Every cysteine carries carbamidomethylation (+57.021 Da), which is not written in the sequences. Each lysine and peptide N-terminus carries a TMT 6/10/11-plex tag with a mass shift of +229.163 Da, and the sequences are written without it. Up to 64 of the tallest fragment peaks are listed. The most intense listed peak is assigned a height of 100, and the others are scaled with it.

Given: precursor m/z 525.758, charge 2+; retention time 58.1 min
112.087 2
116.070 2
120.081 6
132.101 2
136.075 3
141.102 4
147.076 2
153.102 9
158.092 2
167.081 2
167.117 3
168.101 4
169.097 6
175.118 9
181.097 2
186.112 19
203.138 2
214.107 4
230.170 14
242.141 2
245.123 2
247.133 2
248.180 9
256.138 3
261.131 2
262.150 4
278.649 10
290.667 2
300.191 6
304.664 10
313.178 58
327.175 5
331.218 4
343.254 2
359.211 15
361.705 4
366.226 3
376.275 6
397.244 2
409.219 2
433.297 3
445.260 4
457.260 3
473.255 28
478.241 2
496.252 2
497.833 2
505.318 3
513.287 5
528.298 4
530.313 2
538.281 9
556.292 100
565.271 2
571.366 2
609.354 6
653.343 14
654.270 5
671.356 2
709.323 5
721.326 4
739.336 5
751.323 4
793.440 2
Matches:
1) QDT[Phospho]PALP: 95%
Modifications: phosphorylation on T3 | Molecular formula: C40[13C]4H73N9[15N]O17P | Theoretical neutral mass: 1049.4997 Da | Matched intensity: 38% | Backbone bonds with an ion: 4 of 6 | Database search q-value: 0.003 | Neutral mass: 1049.501 Da | Cleavage: one end was not made by the enzyme | Residues the ladder does not order: Q1-D2, A5-L6
Fragment ions:
- 556.292: b3-H3PO4
- 473.255: b2
- 653.343: b4-H3PO4
- 230.170: tag ion
- 300.191: y3
- 654.270: b3
- 445.260: a2
- 751.323: b4
- 116.070: y1
- 397.244: y4

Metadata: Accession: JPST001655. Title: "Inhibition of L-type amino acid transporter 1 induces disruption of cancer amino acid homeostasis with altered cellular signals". Sampled organism(s): Homo sapiens. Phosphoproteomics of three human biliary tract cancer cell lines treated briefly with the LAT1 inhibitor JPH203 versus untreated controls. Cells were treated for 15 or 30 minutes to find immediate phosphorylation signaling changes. Sample conditions: material: biliary tract cancer cells; strain: KKU-100; time: 15 min; extract: Fe(III)-IMAC phosphopeptide enrichment. Cleaved with trypsin. Mass spectrometer: Q Exactive.